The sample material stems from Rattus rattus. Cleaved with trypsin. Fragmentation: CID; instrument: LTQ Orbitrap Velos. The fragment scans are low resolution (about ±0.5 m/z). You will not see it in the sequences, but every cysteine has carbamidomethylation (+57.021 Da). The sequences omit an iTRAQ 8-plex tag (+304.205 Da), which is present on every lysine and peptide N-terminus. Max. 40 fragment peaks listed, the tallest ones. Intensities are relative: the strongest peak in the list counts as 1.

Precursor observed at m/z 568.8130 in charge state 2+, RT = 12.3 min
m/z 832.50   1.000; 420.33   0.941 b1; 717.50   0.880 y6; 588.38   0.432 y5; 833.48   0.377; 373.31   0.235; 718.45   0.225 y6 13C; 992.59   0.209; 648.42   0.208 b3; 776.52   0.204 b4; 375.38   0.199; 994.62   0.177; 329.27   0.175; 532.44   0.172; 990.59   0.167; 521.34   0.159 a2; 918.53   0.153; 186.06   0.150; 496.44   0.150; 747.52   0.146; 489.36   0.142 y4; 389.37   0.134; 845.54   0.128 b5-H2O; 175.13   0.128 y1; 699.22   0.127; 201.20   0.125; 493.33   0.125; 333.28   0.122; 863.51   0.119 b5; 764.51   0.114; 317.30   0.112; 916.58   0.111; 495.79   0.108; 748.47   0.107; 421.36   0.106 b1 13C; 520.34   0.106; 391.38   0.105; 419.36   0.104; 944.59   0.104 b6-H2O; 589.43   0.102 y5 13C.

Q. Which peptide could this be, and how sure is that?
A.
- DEVQSVR, probability 0.98

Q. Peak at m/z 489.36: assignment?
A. The signal at m/z 489.36 corresponds to y4, namely the last 4 residues (QSVR), charge 1+.

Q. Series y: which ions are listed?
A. y1, y4, y5 and y6.

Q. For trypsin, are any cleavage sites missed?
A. Zero missed sites.